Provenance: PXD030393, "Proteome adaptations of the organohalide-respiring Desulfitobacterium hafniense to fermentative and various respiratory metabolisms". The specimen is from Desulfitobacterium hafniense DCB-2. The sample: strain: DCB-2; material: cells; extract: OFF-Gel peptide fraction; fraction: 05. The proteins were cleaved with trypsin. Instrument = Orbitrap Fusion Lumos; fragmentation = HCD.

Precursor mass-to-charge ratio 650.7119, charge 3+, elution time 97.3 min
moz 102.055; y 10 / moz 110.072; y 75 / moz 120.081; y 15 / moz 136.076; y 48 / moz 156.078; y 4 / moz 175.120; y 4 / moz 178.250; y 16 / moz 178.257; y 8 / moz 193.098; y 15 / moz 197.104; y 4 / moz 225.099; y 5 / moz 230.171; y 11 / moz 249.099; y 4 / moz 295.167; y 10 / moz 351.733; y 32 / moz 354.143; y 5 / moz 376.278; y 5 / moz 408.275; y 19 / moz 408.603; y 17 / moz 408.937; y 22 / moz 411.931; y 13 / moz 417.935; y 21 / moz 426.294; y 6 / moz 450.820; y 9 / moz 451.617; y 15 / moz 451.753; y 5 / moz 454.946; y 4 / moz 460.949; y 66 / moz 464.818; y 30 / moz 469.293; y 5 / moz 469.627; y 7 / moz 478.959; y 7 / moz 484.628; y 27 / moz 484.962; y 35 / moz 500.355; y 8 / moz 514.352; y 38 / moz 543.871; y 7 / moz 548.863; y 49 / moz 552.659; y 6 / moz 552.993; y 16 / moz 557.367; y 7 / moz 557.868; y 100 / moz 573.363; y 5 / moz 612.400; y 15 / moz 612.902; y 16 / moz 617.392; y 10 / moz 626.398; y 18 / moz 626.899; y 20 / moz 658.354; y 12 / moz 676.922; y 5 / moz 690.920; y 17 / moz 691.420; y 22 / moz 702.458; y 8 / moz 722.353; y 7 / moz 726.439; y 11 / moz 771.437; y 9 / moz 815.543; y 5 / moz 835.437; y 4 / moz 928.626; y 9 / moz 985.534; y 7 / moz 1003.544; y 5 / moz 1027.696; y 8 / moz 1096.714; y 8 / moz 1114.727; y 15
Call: [TMT6plex]-K[TMT6plex]DIIVSHEAFGYL
Posterior probability: 0.99
PTMs: a TMT 6/10/11-plex tag on the N-terminus and a TMT 6/10/11-plex tag on K1; Calculated mass: 1949.1028 Da; Precursor error: +5.7 ppm; Intensity explained: 58%; Bonds covered: 9 of 12; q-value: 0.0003; Protein's organism: Desulfitobacterium hafniense; Termini: one end was not made by the enzyme; Order not fixed by the main ion series: K1-D2, F10-G11, Y12-L13
Peak identities:
immonium E 102.055
immonium H 110.072
immonium F 120.081
immonium Y 136.076
internal SH-CO 197.104
internal SH 225.099
intact tag 230.171
y2 295.167
b2 2+ 351.733
internal SHE 354.143
b3 2+ 408.275
b4 2+ 464.818
b5 2+ 514.352
b6-H2O 2+ 548.863
b6 2+ 557.868
b7-H2O 2+ 617.392
b7 2+ 626.398
b7 2+ 13C 626.899
b8 2+ 690.920
b8 2+ 13C 691.420
b2 702.458
b9 2+ 726.439
b3 815.543
b4 928.626
b5 1027.696
b6-H2O 1096.714
b6 1114.727